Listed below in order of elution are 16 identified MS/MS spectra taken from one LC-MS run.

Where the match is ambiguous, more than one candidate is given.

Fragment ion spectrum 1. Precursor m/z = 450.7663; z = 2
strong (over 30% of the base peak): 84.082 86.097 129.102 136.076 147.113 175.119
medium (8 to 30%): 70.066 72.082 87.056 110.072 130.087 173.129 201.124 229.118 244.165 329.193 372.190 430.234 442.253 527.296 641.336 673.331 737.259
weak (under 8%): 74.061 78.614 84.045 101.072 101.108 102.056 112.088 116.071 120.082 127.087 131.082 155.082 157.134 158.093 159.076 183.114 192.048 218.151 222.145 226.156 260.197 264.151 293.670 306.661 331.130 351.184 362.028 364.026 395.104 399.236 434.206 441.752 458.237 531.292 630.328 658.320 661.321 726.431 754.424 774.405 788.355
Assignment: REIQNLK (confidence 90%)
PTMs: none; Monoisotopic mass: 899.5189 Da; Precursor mass error: -0.9 ppm; Intensity explained: 48%
Ions assigned: 147.113 is y1, 260.197 is y2, 399.236 is b3, 527.296 is b4, 264.151 is b4²⁺, 641.336 is b5, 754.424 is b6, 129.102 is y1-H2O, 130.087 is y1-NH3, 726.431 is a6, 442.253 is parent-NH3²⁺, 84.045 is imm(E-H2O), 84.082 is imm(K-NH3), 86.097 is imm(L/I), 87.056 is imm(N), 101.072 is imm(Q), 101.108 is imm(K), 102.056 is imm(E), 112.088 is imm(R-NH3)

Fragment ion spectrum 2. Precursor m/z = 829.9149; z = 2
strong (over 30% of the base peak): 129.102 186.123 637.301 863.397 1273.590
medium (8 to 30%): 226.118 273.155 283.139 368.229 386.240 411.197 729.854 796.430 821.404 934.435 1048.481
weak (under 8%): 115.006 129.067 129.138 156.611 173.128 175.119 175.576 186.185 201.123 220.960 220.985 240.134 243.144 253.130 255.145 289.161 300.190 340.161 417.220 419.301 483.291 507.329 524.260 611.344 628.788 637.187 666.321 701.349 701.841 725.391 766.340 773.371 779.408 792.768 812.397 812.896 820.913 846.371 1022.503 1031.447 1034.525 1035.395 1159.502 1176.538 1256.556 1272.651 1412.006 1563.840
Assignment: LSGKPQNAPEGYQNR (confidence 99%)
PTMs: none; Monoisotopic mass: 1657.8172 Da; Precursor mass error: -1.2 ppm; Intensity explained: 77%; From protein: Cell division cycle protein 20 homolog (CDC20, Q12834); Position in protein: 133-147
Ions assigned: 175.119 is y1, 289.161 is y2, 417.220 is y3, 637.301 is y5, 766.340 is y6, 863.397 is y7, 934.435 is y8, 1048.481 is y9, 1176.538 is y10, 1273.590 is y11, 701.349 is y12²⁺, 729.854 is y13²⁺, 773.371 is y14²⁺, 201.123 is b2, 386.240 is b4, 483.291 is b5, 611.344 is b6, 725.391 is b7, 796.430 is b8, 846.371 is y7-NH3, 1031.447 is y9-NH3, 1159.502 is y10-NH3, 1256.556 is y11-NH3, 628.788 is y11-NH3²⁺, 240.134 is b3-H2O, 368.229 is b4-H2O, 779.408 is b8-NH3, 173.128 is a2, 820.913 is parent-H2O²⁺, 821.404 is parent-NH3²⁺, 186.123 is int(GK), 226.118 is int(PQ), 255.145 is int(SGK-H2O), 273.155 is int(SGK), 283.139 is int(NAP), 340.161 is int(PQN), 411.197 is int(PQNA)

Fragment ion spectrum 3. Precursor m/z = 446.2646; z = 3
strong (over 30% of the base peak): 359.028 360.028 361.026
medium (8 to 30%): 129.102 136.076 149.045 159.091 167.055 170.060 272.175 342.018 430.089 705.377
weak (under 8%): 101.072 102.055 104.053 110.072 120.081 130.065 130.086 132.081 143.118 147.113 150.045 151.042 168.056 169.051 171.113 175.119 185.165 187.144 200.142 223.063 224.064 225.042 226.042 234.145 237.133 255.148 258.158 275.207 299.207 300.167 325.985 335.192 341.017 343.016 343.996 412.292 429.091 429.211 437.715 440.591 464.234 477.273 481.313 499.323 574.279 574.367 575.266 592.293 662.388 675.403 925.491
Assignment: KAVISYTEGLKK (confidence 90%)
PTMs: none; Monoisotopic mass: 1335.7762 Da; Precursor mass error: -3.2 ppm; Intensity explained: 16%; From protein: Tetratricopeptide repeat protein 4 (TTC4, O95801); Position in protein: 97-108
Ions assigned: 147.113 is y1, 275.207 is y2, 675.403 is y6, 925.491 is y8, 299.207 is b3, 412.292 is b4, 499.323 is b5, 662.388 is b6, 129.102 is y1-H2O, 130.086 is y1-NH3, 481.313 is b5-H2O, 440.591 is parent-NH3³⁺, 102.055 is imm(E), 136.076 is imm(Y)

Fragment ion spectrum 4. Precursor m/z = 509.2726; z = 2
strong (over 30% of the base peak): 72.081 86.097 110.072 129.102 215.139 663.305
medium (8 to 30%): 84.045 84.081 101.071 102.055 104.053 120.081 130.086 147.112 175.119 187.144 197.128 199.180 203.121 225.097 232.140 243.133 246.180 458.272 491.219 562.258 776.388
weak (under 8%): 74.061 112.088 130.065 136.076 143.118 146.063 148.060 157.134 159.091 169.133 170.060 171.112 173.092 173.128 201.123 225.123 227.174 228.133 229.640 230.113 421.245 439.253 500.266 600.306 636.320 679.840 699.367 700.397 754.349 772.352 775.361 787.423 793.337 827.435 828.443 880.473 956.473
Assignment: HSFGLTEVK (confidence 98%)
PTMs: none; Monoisotopic mass: 1016.5291 Da; Precursor mass error: +1.5 ppm; Intensity explained: 45%; From protein: Kelch-like protein 11 (KLHL11, Q9NVR0); Position in protein: 444-452
Ions assigned: 147.112 is y1, 246.180 is y2, 880.473 is y8, 225.097 is b2, 772.352 is b7, 129.102 is y1-H2O, 130.086 is y1-NH3, 754.349 is b7-H2O, 500.266 is parent-H2O²⁺, 72.081 is imm(V), 74.061 is imm(T), 84.045 is imm(E-H2O), 84.081 is imm(K-NH3), 86.097 is imm(L/I), 102.055 is imm(E), 110.072 is imm(H), 120.081 is imm(F)
Probable second peptide in the scan: SKNKLEVTVESHR (3+), giving 175.119 is y1, 458.272 is b4, 700.397 is b6, 827.435 is y7, 956.473 is y8

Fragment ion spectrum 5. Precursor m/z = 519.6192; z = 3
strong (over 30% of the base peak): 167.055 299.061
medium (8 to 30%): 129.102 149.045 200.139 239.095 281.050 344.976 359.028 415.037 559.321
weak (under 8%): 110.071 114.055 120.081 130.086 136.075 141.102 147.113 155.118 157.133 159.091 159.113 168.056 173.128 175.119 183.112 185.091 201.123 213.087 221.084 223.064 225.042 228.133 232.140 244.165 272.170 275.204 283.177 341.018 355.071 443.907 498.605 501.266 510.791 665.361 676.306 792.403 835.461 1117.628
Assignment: NLPDPGKAQDFVKK (confidence 90%)
PTMs: none; Monoisotopic mass: 1555.8358 Da; Precursor mass error: -0.0 ppm; Intensity explained: 19%; From protein: Sister chromatid cohesion protein PDS5 homolog A (PDS5A, Q29RF7); Position in protein: 545-558
Ions assigned: 147.113 is y1, 275.204 is y2, 835.461 is y7, 510.791 is y9²⁺, 1117.628 is y10, 559.321 is y10²⁺, 665.361 is y12²⁺, 443.907 is y12³⁺, 228.133 is b2, 129.102 is y1-H2O, 130.086 is y1-NH3, 200.139 is a2, 120.081 is imm(F)

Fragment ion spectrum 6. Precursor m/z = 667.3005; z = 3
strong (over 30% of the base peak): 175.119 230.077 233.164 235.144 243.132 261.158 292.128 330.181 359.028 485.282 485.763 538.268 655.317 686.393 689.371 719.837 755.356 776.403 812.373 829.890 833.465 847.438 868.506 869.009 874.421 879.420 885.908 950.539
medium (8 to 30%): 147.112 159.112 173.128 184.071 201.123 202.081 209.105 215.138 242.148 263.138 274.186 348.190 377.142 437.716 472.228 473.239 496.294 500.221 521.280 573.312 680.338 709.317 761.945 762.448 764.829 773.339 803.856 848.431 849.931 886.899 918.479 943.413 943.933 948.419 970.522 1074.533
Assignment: NDFNAEYSEYRDLHAR (confidence 99%)
PTMs: none; Monoisotopic mass: 1998.8820 Da; Precursor mass error: -1.2 ppm; Intensity explained: 23%; From protein: RNA polymerase II elongation factor ELL (ELL, P55199); Position in protein: 527-542
Ions assigned: 175.119 is y1, 496.294 is y4, 655.317 is y10²⁺, 719.837 is y11²⁺, 755.356 is y12²⁺, 812.373 is y13²⁺, 885.908 is y14²⁺, 943.413 is y15²⁺, 230.077 is b2, 377.142 is b3, 803.856 is y13-NH3²⁺, 202.081 is a2
Probable second peptide in the scan: AGYAHFLNVQGR (2+), giving 292.128 is b3, 500.221 is b5, 573.312 is y5, 686.393 is y6, 833.465 is y7, 874.421 is b8, 970.522 is y8

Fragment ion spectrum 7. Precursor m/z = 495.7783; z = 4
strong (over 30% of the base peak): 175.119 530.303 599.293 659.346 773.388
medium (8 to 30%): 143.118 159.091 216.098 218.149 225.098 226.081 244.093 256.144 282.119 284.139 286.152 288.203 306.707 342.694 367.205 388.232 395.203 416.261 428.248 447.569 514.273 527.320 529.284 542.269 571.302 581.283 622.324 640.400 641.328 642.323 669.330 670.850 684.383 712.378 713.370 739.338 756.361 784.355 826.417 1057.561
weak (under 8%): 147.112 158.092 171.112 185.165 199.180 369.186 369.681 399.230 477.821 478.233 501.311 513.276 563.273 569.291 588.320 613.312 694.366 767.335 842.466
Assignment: VLKGEIPWSQELRPEAK (confidence 90%)
PTMs: none; Monoisotopic mass: 1979.0840 Da; Precursor mass error: +0.0 ppm; Intensity explained: 15%; From protein: 3-phosphoinositide-dependent protein kinase 1 (PDPK1, O15530); Position in protein: 493-509
Ions assigned: 147.112 is y1, 218.149 is y2, 842.466 is y7, 1057.561 is y9, 529.284 is y9²⁺, 622.324 is y10²⁺, 670.850 is y11²⁺, 447.569 is y11³⁺, 527.320 is b5, 640.400 is b6, 588.320 is b15³⁺, 613.312 is y10-H2O²⁺, 185.165 is a2, 159.091 is imm(W)
Probable second peptide in the scan: SHGLFGLNENQLR (3+), giving 175.119 is y1, 225.098 is b2, 282.119 is b3, 288.203 is y2, 395.203 is b4, 416.261 is y3, 530.303 is y4, 542.269 is b5, 599.293 is b6, 659.346 is y5, 712.378 is b7, 773.388 is y6, 826.417 is b8

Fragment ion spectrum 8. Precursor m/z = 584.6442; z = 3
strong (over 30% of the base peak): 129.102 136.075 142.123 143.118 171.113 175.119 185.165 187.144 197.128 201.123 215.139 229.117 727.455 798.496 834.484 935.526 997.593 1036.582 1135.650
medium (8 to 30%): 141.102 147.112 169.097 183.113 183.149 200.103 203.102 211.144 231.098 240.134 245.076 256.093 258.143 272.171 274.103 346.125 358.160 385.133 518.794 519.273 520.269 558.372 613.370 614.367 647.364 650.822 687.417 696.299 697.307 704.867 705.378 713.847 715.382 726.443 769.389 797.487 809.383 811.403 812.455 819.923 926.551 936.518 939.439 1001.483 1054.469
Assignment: ITEDSAVTTFEALKAR (confidence 99%)
PTMs: none; Monoisotopic mass: 1750.9101 Da; Precursor mass error: +0.4 ppm; Intensity explained: 39%; From protein: E3 ubiquitin-protein ligase RNF220 (RNF220, Q5VTB9); Position in protein: 483-498
Ions assigned: 175.119 is y1, 558.372 is y5, 687.417 is y6, 834.484 is y7, 935.526 is y8, 1036.582 is y9, 518.794 is y9²⁺, 1135.650 is y10, 647.364 is y12²⁺, 704.867 is y13²⁺, 769.389 is y14²⁺, 819.923 is y15²⁺, 215.139 is b2, 811.403 is y15-NH3²⁺, 197.128 is b2-H2O, 187.144 is a2, 240.134 is int(SAV-H2O), 256.093 is int(DSA-H2O), 258.143 is int(SAV), 274.103 is int(DSA), 346.125 is int(TED)

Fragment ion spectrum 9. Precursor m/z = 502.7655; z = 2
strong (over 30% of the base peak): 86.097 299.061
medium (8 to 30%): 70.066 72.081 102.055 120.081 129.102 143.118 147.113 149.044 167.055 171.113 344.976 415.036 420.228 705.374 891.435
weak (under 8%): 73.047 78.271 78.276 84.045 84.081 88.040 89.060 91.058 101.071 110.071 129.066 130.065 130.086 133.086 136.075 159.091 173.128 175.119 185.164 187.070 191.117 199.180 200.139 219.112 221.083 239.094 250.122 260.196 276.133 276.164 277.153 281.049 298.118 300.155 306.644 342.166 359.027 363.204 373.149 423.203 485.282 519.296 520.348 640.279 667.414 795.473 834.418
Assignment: LGEWVGLCK (confidence 99%)
PTMs: none; Monoisotopic mass: 1003.5161 Da; Precursor mass error: +0.4 ppm; Intensity explained: 53%; From protein: Small ribosomal subunit protein eS12 (RPS12, P25398); Position in protein: 85-93
Ions assigned: 147.113 is y1, 250.122 is y2, 363.204 is y3, 420.228 is y4, 519.296 is y5, 705.374 is y6, 834.418 is y7, 891.435 is y8, 171.113 is b2, 300.155 is b3, 129.102 is y1-H2O, 130.086 is y1-NH3, 143.118 is a2, 187.070 is int(GE), 373.149 is int(GEW), 72.081 is imm(V), 84.045 is imm(E-H2O), 84.081 is imm(K-NH3), 86.097 is imm(L/I), 102.055 is imm(E), 159.091 is imm(W)

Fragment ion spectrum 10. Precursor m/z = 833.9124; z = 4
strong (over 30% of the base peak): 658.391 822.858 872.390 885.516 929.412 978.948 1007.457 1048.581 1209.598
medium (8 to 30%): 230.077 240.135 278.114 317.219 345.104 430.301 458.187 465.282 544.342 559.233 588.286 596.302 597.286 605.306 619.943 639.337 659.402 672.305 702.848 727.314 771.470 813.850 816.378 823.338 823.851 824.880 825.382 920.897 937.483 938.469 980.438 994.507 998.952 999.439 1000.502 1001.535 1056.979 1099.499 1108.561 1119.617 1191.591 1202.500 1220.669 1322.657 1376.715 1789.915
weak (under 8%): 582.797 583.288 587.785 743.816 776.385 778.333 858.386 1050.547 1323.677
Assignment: YGYNAGEATHHAVDSAVNVGVTAYNINNIGIK (confidence 90%)
PTMs: none; Monoisotopic mass: 3331.6222 Da; Precursor mass error: -0.5 ppm; Intensity explained: 53%; From protein: Spartin (SPART, Q8N0X7); Position in protein: 579-610
Ions assigned: 317.219 is y3, 430.301 is y4, 544.342 is y5, 658.391 is y6, 771.470 is y7, 885.516 is y8, 1048.581 is y9, 1119.617 is y10, 1220.669 is y11, 743.816 is b14²⁺, 822.858 is b16²⁺, 872.390 is b17²⁺, 929.412 is b18²⁺, 619.943 is b18³⁺, 978.948 is b19²⁺, 1007.457 is b20²⁺, 1056.979 is b21²⁺, 778.333 is b15-H2O²⁺, 813.850 is b16-H2O²⁺, 920.897 is b18-NH3²⁺, 998.952 is b20-NH3²⁺, 278.114 is int(YN)

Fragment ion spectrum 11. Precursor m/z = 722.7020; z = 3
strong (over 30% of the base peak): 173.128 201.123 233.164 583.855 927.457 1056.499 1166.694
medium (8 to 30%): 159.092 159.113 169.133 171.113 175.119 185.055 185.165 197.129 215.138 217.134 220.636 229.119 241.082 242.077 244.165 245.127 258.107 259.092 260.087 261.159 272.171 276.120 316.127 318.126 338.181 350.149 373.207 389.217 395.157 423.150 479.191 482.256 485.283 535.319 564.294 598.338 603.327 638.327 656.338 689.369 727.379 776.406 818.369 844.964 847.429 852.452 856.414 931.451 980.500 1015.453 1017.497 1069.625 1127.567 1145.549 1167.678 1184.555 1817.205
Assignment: DSGYYWEVPPSEVQLLKR (confidence 90%)
PTMs: none; Monoisotopic mass: 2165.0793 Da; Precursor mass error: +2.2 ppm; Intensity explained: 26%; From protein: Serine/threonine-protein kinase A-Raf (ARAF, P10398); Position in protein: 298-315
Ions assigned: 175.119 is y1, 1069.625 is y9, 535.319 is y9²⁺, 1166.694 is y10, 583.855 is y10²⁺, 260.087 is b3, 423.150 is b4, 185.055 is b2-H2O, 242.077 is b3-H2O, 395.157 is a4, 479.191 is int(YWE), 159.092 is imm(W)

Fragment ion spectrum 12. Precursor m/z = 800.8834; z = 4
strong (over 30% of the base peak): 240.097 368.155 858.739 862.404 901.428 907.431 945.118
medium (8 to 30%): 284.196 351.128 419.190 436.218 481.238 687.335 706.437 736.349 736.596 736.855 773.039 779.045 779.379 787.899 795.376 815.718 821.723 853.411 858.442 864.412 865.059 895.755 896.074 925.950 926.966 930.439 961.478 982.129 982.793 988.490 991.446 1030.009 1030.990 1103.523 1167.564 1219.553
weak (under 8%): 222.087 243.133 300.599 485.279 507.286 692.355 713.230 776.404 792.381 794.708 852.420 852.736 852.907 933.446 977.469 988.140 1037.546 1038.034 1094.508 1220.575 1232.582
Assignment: (pyro)-QQQLEQEQFHAFEEMIRNQELEKER (confidence 99%)
PTMs: cyclisation to pyroglutamate on the N-terminus; Monoisotopic mass: 3199.4993 Da; Precursor mass error: +1.6 ppm; Intensity explained: 46%; From protein: STAM-binding protein (STAMBP, O95630); Position in protein: 154-178
Ions assigned: 787.899 is y12²⁺, 852.420 is y13²⁺, 925.950 is y14²⁺, 961.478 is y15²⁺, 1030.009 is y16²⁺, 1103.523 is y17²⁺, 1167.564 is y18²⁺, 821.723 is y19³⁺, 864.412 is y20³⁺, 907.431 is y21³⁺, 945.118 is y22³⁺, 240.097 is b2, 368.155 is b3, 481.238 is b4, 779.379 is y12-NH3²⁺, 222.087 is b2-H2O, 351.128 is b3-NH3, 991.446 is b16-H2O²⁺, 243.133 is int(LE)

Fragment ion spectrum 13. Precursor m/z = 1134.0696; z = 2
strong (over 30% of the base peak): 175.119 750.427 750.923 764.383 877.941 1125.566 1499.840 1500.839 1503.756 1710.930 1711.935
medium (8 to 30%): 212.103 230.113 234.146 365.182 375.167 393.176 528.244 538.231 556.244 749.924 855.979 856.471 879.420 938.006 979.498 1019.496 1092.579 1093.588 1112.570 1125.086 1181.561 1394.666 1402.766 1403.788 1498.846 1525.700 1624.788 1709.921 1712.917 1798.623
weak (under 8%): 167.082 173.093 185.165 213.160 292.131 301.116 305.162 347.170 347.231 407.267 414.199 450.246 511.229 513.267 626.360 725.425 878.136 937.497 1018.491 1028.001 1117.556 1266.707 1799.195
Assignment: VLQGDLVMNVYRDGAWGAFR (confidence 90%)
PTMs: none; Monoisotopic mass: 2266.1317 Da; Precursor mass error: -3.1 ppm; Intensity explained: 41%; From protein: Fatty acid synthase (FASN, P49327); Position in protein: 1496-1515
Ions assigned: 175.119 is y1, 450.246 is y4, 764.383 is y7, 879.420 is y8, 877.941 is y15²⁺, 1028.001 is y18²⁺, 213.160 is b2, 513.267 is b5, 626.360 is b6, 725.425 is b7, 856.471 is b8, 1503.756 is b13, 305.162 is y2-NH3, 1018.491 is y9-NH3, 1181.561 is y10-NH3, 1394.666 is y12-NH3, 1525.700 is y13-NH3, 1624.788 is y14-NH3, 1019.496 is y18-NH3²⁺, 185.165 is a2, 1125.086 is parent-H2O²⁺, 1125.566 is parent-NH3²⁺, 301.116 is int(QGD), 414.199 is int(LQGD)
Probable second peptide in the scan: TAGYYPNPPLVLSSDETLISK (2+), giving 173.093 is b2, 230.113 is b3, 234.146 is y2, 347.231 is y3, 393.176 is b4, 556.244 is b5, 979.498 is y9, 1092.579 is y10, 1498.846 is y14

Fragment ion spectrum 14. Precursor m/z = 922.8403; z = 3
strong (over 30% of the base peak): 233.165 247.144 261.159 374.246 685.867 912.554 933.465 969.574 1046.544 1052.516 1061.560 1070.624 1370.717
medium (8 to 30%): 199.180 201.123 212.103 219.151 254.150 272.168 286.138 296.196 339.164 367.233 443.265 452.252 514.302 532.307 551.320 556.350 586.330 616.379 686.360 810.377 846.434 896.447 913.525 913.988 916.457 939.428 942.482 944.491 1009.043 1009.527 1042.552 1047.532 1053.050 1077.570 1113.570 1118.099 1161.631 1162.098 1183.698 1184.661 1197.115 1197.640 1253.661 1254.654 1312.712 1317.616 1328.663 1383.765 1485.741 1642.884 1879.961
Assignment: LFLASLPGSTHSTAAELTGPSLVEVLR (confidence 90%)
PTMs: none; Monoisotopic mass: 2765.4963 Da; Precursor mass error: +1.0 ppm; Intensity explained: 41%; From protein: PAS domain-containing serine/threonine-protein kinase (PASK, Q96RG2); Position in protein: 945-971
Ions assigned: 912.554 is y8, 969.574 is y9, 1070.624 is y10, 1183.698 is y11, 1383.765 is y13, 1642.884 is y16, 1061.560 is y21²⁺, 1118.099 is y22²⁺, 1161.631 is y23²⁺, 1197.115 is y24²⁺, 1253.661 is y25²⁺, 261.159 is b2, 374.246 is b3, 532.307 is b5, 1312.712 is b13, 1053.050 is y21-NH3²⁺, 514.302 is b5-H2O, 233.165 is a2, 201.123 is int(SL)

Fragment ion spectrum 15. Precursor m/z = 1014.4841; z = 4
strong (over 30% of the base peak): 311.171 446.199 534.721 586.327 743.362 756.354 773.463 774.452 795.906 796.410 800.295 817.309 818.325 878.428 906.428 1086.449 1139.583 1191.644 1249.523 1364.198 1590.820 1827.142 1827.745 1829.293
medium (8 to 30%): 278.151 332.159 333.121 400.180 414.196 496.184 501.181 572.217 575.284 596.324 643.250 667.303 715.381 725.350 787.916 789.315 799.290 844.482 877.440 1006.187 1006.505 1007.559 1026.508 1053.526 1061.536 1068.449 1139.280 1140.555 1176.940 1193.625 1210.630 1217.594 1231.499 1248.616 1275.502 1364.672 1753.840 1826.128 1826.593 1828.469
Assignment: NM(ox)AYTGYPTAYPAAAPAYNPSLYPTNSPSYAPATLLMK (confidence 90%)
PTMs: oxidation on M2; Monoisotopic mass: 4053.9169 Da; Precursor mass error: -2.4 ppm; Intensity explained: 50%
Ions assigned: 278.151 is y2, 773.463 is y7, 844.482 is y8, 1007.559 is y9, 1191.644 is y11, 596.324 is y11²⁺, 1590.820 is y15, 795.906 is y15²⁺, 1753.840 is y16, 877.440 is y16²⁺, 1248.616 is y23²⁺, 333.121 is b3, 496.184 is b4, 817.309 is b7, 1086.449 is b10, 1249.523 is b11, 799.290 is b7-H2O, 800.295 is b7-NH3, 1068.449 is b10-H2O, 1231.499 is b11-H2O, 789.315 is a7, 311.171 is int(PAAA), 332.159 is int(AYP), 400.180 is int(PTNS), 446.199 is int(PAYN), 796.410 is y15²⁺ isotope

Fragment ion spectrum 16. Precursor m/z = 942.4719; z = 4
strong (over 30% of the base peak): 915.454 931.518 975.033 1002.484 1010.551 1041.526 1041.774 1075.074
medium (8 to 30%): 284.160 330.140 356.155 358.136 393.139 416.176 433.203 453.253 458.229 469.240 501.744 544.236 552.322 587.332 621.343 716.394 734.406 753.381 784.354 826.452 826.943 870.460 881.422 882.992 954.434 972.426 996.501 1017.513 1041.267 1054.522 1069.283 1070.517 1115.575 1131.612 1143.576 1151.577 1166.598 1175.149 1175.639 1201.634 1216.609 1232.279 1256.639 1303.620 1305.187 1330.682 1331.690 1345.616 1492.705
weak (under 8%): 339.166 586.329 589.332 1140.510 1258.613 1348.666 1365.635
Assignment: SVPVSAGGEGETSPYSLEASPLGQLMNMLSHPVIRR (confidence 90%)
PTMs: none; Monoisotopic mass: 3765.8818 Da; Precursor mass error: -6.2 ppm; Intensity explained: 35%; From protein: E3 ubiquitin-protein ligase HUWE1 (HUWE1, Q7Z6Z7); Position in protein: 3410-3445
Ions assigned: 826.452 is y14²⁺, 882.992 is y15²⁺, 931.518 is y16²⁺, 621.343 is y16³⁺, 975.033 is y17²⁺, 1010.551 is y18²⁺, 1075.074 is y19²⁺, 1131.612 is y20²⁺, 1305.187 is y23²⁺, 870.460 is y23³⁺, 284.160 is b3, 1140.510 is b13-H2O, 469.240 is int(PVSAGG)

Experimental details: Origin (species): Homo sapiens. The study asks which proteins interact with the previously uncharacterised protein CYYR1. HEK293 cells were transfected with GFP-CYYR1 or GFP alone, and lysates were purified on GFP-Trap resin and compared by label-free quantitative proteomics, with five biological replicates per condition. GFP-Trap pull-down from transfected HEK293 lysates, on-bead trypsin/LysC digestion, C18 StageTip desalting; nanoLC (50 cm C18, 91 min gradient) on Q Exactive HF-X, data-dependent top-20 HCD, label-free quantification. Recorded for this sample: strain: HEK293; material: cell lysate; extract: GFP-Trap affinity pull-down. The proteins underwent trypsin digestion. Acquired on Q Exactive HF-X with HCD.